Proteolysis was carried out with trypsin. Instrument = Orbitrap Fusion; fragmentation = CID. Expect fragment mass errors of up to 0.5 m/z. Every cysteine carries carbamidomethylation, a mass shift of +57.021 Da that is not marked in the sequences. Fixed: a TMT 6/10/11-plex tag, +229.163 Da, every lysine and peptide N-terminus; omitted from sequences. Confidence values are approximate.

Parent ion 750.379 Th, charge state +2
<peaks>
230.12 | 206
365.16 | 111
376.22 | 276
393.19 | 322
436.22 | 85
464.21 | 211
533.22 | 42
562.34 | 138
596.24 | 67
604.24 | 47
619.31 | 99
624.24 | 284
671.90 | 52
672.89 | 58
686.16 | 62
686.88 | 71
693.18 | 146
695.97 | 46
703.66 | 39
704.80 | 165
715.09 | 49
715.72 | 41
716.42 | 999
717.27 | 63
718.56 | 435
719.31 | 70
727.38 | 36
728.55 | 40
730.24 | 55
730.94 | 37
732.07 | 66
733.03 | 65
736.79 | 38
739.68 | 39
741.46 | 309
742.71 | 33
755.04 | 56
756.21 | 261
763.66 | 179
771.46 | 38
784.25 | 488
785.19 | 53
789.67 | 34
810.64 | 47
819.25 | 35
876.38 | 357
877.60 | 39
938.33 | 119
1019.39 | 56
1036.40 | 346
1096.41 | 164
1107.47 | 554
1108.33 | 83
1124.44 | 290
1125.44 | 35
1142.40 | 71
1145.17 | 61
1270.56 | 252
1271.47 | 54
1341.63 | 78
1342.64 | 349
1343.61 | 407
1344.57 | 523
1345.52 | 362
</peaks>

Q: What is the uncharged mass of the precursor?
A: 1498.743 Da [(m/z − 1.00728) × 2].

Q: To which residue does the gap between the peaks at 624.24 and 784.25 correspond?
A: Observed difference: 160.01. Matching residue: cysteine (C) with carbamidomethylation. Residue mass: 160.03.

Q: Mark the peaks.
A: 376.22 (y1 +K); 562.34 (y2 +W); 619.31 (y3 +G); 716.42 (y4 +P); 876.38 (y5 +C); 1036.40 (y6 +C); 1107.47 (y7 +A); 393.19 (b1 +Y); 464.21 (b2 +A); 624.24 (b3 +C); 784.25 (b4 +C); 938.33 (b6 +PG); 1124.44 (b7 +W); 1019.39 (y6-NH3); 365.16 (a1); 436.22 (a2); 596.24 (a3); 756.21 (a4); 1096.41 (a7); 741.46 (precursor-H2O++); 717.27 (y4 isotope); 785.19 (b4 isotope); 1108.33 (y7 isotope); 1125.44 (b7 isotope)

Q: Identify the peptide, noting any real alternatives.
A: YACCPGWK (firm)